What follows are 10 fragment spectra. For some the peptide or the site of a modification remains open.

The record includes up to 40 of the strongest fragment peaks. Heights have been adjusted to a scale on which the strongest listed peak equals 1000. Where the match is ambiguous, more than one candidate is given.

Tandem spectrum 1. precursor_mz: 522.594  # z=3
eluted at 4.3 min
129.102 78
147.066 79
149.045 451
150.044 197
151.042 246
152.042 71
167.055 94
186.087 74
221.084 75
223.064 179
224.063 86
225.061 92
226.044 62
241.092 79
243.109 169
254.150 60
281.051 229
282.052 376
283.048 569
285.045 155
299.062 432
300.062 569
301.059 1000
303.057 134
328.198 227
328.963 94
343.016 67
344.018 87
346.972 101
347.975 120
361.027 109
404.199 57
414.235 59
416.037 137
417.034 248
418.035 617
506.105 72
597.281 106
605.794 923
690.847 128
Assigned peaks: 129.10 = y1-H2O, 186.09 = b3, 243.11 = b4, 414.24 = y4, 597.28 = y12-NH3^2, 605.79 = y12^2, 690.85 = y14^2
Hits:
* GGAGLP(+15.99)GRP(+15.99)GNEGPP(+15.99)GK (prob. 0.35)
* something else (prob. 0.65)

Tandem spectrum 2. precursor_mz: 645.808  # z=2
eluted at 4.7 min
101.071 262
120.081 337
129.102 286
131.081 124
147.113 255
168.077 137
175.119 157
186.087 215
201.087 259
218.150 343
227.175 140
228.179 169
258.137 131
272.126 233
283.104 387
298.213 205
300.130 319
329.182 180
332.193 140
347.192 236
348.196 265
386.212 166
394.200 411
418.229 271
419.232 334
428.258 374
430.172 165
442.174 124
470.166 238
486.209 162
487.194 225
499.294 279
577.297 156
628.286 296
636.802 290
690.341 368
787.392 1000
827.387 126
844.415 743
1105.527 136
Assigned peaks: 101.07 = a1, 120.08 = imm F, 129.10 = y1-H2O, 147.11 = y1, 168.08 = b2-H2O, 186.09 = b2, 283.10 = b3-NH3, 300.13 = b3, 332.19 = y3, 394.20 = y8^2, 430.17 = b4-NH3, 486.21 = b5-H2O, 487.19 = b5-NH3, 577.30 = y6, 636.80 = prec-H2O^2, 690.34 = y7, 787.39 = y8, 827.39 = y9-NH3, 844.42 = y9, 1105.53 = y11
Hits:
* QGNFGPP(+15.99)GSTGQK (prob. 0.75)
* something else (prob. 0.25)

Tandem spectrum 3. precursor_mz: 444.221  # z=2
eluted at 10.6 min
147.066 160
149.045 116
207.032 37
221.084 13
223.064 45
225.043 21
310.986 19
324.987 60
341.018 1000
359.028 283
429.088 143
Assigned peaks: no assignments
Hits:
* FDDKSFK at M+1 (prob. 0.30)
* something else (prob. 0.70)

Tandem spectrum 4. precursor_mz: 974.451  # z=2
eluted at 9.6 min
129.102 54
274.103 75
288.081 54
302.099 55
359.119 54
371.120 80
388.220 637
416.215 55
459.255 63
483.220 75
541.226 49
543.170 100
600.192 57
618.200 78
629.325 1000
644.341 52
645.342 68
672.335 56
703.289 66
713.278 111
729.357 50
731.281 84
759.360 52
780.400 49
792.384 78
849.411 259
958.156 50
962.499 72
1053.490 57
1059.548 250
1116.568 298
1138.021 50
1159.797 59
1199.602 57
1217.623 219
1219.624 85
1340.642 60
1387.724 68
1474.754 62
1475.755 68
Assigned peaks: 129.10 = y1-H2O, 274.10 = int(GES), 288.08 = b3, 302.10 = int(DGE), 388.22 = y4, 459.26 = y5, 483.22 = int(P(+15.99)GAP(+15.99)GA), 543.17 = b6-H2O, 600.19 = b7-H2O, 618.20 = b7, 629.33 = y7, 703.29 = a8, 713.28 = b8-H2O, 731.28 = b8, 792.38 = y8, 849.41 = y9, 962.50 = y10, 1059.55 = y11, 1116.57 = y12, 1199.60 = y13-H2O, 1217.62 = y13, 1387.72 = y15, 1474.75 = y16, 1475.76 = y16+i
Hits:
* GDDGESGLTGPIGYP(+15.99)GAP(+15.99)GAK (prob. 0.75)
* something else (prob. 0.25)

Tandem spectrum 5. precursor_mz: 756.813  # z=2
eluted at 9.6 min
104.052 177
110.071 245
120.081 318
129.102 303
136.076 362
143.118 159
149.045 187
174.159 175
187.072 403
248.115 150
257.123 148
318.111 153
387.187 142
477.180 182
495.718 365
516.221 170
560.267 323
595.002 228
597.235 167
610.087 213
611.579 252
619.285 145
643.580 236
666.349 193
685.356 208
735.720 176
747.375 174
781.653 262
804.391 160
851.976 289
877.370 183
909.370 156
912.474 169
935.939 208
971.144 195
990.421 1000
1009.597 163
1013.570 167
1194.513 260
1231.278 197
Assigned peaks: 104.05 = imm M, 120.08 = imm F, 129.10 = y1-H2O, 187.07 = b2, 318.11 = b3, 495.72 = y10^2, 560.27 = y6, 877.37 = y9, 990.42 = y10, 1194.51 = y12
Hits:
* GEMGFP(+15.99)GMEGPSGDK at M+1 (prob. 0.70)
* something else (prob. 0.30)

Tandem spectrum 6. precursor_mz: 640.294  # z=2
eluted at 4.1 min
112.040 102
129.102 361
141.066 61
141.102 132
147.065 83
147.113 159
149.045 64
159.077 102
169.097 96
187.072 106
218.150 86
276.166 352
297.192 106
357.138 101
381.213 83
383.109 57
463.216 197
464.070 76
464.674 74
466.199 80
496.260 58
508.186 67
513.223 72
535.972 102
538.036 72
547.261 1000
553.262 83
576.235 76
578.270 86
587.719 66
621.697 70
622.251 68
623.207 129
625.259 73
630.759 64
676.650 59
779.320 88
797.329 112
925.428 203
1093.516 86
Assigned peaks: 129.10 = y1-H2O, 141.10 = int(PA-CO), 147.11 = y1, 159.08 = a2, 169.10 = int(PA), 187.07 = b2, 218.15 = y2, 297.19 = int(PAK), 381.21 = y3, 463.22 = y8^2, 547.26 = y10^2, 553.26 = y5, 779.32 = y7-H2O, 797.33 = y7, 925.43 = y8, 1093.52 = y10
Hits:
* GEPAKEN(+0.98)GDYAK (prob. 0.98)
Modifications: deamidation on N7
Bonds covered: 7 of 11
Residues whose order the peaks leave open: G1-E2, P3-A4, E6-N7, G8-D9

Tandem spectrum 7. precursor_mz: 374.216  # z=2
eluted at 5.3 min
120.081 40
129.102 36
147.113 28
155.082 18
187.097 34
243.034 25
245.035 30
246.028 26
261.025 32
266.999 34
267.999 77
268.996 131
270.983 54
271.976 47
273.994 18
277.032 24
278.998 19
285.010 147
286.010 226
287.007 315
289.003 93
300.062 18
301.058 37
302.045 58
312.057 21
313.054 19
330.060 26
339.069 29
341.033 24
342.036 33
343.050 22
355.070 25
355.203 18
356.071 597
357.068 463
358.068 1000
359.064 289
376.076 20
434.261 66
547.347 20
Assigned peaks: 129.10 = y1-H2O, 147.11 = y1, 434.26 = y4, 547.35 = y5
Hits:
* EALSSLK (prob. 0.55)
* something else (prob. 0.45)

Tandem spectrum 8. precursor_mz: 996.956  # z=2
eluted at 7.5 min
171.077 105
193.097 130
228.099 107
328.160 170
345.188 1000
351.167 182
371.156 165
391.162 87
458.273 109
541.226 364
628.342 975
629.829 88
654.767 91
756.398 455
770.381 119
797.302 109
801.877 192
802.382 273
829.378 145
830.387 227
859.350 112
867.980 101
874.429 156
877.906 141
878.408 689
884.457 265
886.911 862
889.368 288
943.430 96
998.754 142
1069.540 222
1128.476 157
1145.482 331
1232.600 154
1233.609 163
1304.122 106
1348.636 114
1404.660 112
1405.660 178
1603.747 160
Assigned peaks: 171.08 = int(P(+15.99)G), 193.10 = a2, 328.16 = y3-NH3, 345.19 = y3, 371.16 = int(PTGD), 391.16 = b4, 458.27 = y4, 541.23 = int(P(+15.99)GPTGD), 628.34 = y6, 756.40 = y8, 801.88 = y16^2, 802.38 = y16^2+i, 830.39 = y17^2, 877.91 = y18-H2O^2, 878.41 = y18-NH3^2, 884.46 = y9, 886.91 = y18^2, 1069.54 = y11, 1232.60 = y12, 1233.61 = y12+i, 1404.66 = y14, 1405.66 = y14+i
Hits:
* GYP(+15.99)GPTGDYGQQGAP(+15.99)GLP(+15.99)GR (prob. 0.75)
* something else (prob. 0.25)

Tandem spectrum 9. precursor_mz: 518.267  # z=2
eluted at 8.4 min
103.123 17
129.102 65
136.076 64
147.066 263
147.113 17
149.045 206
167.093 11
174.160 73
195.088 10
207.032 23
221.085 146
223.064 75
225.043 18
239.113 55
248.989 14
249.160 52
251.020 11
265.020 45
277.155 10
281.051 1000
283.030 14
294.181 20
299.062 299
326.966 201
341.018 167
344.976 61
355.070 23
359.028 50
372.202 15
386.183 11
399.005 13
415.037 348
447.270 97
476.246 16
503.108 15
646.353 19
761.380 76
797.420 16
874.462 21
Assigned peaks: 129.10 = y1-H2O, 147.11 = y1, 239.11 = b2, 277.16 = y2-NH3, 294.18 = y2, 386.18 = b3, 797.42 = y6
Hits:
* THFVQEFK (prob. 0.40)
* something else (prob. 0.60)

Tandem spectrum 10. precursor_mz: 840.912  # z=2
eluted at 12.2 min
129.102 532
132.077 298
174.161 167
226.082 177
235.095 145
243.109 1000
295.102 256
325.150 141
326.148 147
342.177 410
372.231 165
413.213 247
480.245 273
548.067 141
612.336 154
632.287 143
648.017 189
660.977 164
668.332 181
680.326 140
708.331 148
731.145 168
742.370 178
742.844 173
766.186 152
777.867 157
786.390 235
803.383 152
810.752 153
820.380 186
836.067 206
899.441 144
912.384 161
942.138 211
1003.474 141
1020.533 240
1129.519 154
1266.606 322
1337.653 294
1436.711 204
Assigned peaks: 129.10 = y1-H2O, 226.08 = b2-NH3, 243.11 = b2, 325.15 = b3-NH3, 342.18 = b3, 413.21 = b4, 480.25 = y4, 899.44 = b8, 1266.61 = y11, 1337.65 = y12, 1436.71 = y13
Hits:
* NQVAMNP(+15.99)KNSVFDAK at M+2 (prob. 0.30)
* NQVAM(+15.99)NPKNSVFDAK at M+2 (prob. 0.25)
* something else (prob. 0.45)

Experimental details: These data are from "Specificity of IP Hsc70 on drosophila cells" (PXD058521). Species sampled: Drosophila melanogaster. Sample details: material: cells. Cleavage enzyme: trypsin. These are HCD spectra acquired on Q Exactive HF.